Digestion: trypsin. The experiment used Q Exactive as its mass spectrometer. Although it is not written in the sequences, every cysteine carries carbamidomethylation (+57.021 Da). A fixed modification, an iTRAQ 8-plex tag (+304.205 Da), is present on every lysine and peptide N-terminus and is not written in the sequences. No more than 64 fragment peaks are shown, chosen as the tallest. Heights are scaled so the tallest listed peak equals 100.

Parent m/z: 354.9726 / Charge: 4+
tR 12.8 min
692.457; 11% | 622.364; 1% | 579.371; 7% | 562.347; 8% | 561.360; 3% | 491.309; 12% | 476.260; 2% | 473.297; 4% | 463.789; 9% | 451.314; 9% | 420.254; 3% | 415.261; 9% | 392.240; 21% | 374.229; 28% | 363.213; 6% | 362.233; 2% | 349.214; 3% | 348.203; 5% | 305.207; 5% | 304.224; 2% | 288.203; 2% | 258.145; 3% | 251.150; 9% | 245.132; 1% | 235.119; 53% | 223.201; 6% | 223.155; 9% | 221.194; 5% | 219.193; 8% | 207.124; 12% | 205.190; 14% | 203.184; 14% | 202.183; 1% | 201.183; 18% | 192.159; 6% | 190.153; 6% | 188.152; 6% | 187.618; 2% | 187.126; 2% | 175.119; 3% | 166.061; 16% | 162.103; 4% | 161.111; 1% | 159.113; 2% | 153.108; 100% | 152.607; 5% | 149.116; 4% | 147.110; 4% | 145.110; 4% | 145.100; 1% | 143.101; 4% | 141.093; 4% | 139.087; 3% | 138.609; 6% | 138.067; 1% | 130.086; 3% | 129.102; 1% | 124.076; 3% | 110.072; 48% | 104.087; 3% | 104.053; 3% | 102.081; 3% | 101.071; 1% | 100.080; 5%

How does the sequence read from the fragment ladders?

In neutral form, the 4+ precursor at m/z 354.9726 has a mass of 1415.861 Da.

With water plus a proton (19.018) as the starting point, the y ladder from the C-terminus reads:
y1 451.314: +432.296 = K(+304.21)
y2 579.371: +128.057 = Q
y3 692.457: +113.086 = L/I
Last y ion to MH+: 724.41 = an unresolved gap

b-ion ladder, read starting at the N-terminus, from a single proton (1.007):
b1 392.240: +391.233 = S with the terminal +304.21
b2 491.309: +99.069 = V

Given the precursor mass, the b ion at 491.309 and the y ion at 692.457 break bonds that are 234.11 apart: a gap that could be A + Y, or F + S, or H + P

That gives SV<234.11>LQK; these steps do not settle the rest. L stands for leucine or isoleucine, which have the same mass.

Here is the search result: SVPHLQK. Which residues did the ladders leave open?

PH accounts for the 234.11 gap (calc. 234.112).
Peptide mass: 1415.871 Da (calculated).

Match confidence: 0.99
What each peak is: 110.072 [imm. H] | 392.240 [b1] | 491.309 [b2] | 692.457 [y3] | 451.314 [y1] | 415.261 [y4²⁺] | 463.789 [y5²⁺] | 562.347 [y2-NH3] | 579.371 [y2] | 363.213 [b4²⁺] | 348.203 [internal-PHL] | 473.297 [b2-H2O] | 561.360 [y2-H2O] | 476.260 [internal-PHLQ] | 101.071 [imm. Q]